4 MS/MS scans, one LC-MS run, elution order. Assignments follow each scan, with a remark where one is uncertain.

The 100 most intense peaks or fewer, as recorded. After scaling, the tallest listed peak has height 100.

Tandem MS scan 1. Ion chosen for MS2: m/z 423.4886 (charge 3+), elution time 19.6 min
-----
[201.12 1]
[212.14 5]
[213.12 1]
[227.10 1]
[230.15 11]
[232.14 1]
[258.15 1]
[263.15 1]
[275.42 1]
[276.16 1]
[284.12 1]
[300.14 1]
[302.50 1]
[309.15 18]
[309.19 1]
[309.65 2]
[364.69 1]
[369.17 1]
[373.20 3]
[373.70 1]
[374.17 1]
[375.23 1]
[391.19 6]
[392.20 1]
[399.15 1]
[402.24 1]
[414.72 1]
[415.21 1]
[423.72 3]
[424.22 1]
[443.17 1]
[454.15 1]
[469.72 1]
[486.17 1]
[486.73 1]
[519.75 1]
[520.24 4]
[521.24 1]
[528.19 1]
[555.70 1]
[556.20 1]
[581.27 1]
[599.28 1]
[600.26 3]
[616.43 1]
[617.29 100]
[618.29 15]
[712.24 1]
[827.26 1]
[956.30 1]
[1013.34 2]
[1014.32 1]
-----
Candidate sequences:
  SAPGEDEEC[Cysteinyl]GR	35%
Observed mass: 1267.444 Da
Ions assigned: 232.14 is y(2), 454.15 is y(3), 555.70 is y(9)^2, 712.24 is y(5), 827.26 is y(6), 956.30 is y(7), 1013.34 is y(8)

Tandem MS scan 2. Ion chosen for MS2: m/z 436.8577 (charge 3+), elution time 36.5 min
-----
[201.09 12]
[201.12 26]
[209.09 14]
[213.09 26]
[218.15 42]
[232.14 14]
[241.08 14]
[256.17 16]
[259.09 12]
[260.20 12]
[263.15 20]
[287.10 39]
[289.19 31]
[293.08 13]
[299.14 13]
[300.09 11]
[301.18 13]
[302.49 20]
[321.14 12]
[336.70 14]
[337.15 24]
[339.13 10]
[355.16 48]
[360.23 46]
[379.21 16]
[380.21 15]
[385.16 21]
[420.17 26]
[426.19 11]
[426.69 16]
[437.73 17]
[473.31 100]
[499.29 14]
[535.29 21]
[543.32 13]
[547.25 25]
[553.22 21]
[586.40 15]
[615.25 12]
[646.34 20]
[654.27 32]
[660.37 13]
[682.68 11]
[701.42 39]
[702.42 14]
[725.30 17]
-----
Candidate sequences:
  EPEEVATC[Cysteinyl]VGR	40%
Observed mass: 1307.551 Da
Ions assigned: 209.09 is b(2)-H2O, 232.14 is y(2), 553.22 is y(4), 654.27 is y(5), 725.30 is y(6)

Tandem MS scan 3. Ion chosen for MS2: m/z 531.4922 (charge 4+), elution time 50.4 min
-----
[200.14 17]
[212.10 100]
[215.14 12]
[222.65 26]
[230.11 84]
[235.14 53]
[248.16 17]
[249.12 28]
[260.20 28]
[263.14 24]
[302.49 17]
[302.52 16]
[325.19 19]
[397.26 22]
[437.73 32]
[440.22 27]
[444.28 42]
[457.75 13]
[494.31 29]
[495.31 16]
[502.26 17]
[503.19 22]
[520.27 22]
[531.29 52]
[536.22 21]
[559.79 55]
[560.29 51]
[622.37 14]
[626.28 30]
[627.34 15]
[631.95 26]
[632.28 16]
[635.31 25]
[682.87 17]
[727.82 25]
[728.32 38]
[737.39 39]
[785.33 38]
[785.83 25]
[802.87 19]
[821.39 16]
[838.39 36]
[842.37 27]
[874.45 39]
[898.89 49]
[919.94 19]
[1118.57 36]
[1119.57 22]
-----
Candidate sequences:
  TQPNLDNC[Cysteinyl]PFHDQPHLK	90%
Formula: C90H135N27O29S2; Calculated mass: 2121.9360 Da; Explained intensity: 59%; Bond coverage: 11 of 16; Protein match: Cystatin-C (CST3, P01034); Position in protein: 102-118; Protein's organism: Homo sapiens; Observed mass: 2121.940 Da
Ions assigned: 212.10 is b(2)-H2O, 230.11 is b(2), 260.20 is y(2), 325.19 is PNL internal, 397.26 is y(3), 437.73 is y(7)^2, 440.22 is PNLD internal, 494.31 is y(4), 495.31 is y(4) iso1, 502.26 is y(8)-H2O^2, 559.79 is y(9)^2, 560.29 is y(9)^2 iso1, 622.37 is y(5), 631.95 is y(15)^3, 632.28 is y(15)^3 iso1, 727.82 is y(11)^2, 728.32 is y(11)^2 iso1, 737.39 is y(6), 785.33 is y(12)^2, 785.83 is y(12)^2 iso1, 874.45 is y(7), 898.89 is y(14)^2, 1118.57 is y(9), 1119.57 is y(9) iso1

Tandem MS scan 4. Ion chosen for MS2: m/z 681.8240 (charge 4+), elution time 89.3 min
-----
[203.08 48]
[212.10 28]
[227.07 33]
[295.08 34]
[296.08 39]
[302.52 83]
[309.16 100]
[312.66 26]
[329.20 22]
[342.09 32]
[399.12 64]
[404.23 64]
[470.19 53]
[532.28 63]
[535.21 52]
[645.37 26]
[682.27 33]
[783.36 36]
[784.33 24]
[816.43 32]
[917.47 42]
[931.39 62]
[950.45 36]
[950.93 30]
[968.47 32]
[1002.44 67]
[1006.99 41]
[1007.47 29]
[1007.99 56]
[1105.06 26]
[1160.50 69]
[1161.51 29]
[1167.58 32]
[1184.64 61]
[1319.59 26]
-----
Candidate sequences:
  EDDGVPVIC[Cysteinyl]QVEHPAVTGNLQTQR	35%
Observed mass: 2723.267 Da
Ions assigned: 227.07 is b(2)-H2O, 342.09 is b(3)-H2O, 399.12 is b(4)-H2O, 404.23 is y(3), 532.28 is y(4), 645.37 is y(5), 816.43 is y(7), 917.47 is y(8), 950.45 is y(16)^2, 1006.99 is y(17)^2, 1105.06 is y(19)^2, 1184.64 is y(11)

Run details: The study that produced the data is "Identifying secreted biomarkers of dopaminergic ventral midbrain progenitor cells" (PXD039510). Sample from Homo sapiens. Secreted proteins from human embryonic stem cell-derived caudal (dopaminergic) and rostral ventral midbrain progenitor cultures were compared by shotgun proteomics to find supernatant biomarkers for quality control of cell therapy products for Parkinson's disease. The two variants differ only by FGF8b addition at day 9 for the caudal condition; global supernatant and extracellular-vesicle enriched fractions were analysed. Conditions of this sample: method: label-free LC-MS/MS, Q Exactive HF-X. The proteins had been digested by trypsin. These are HCD spectra.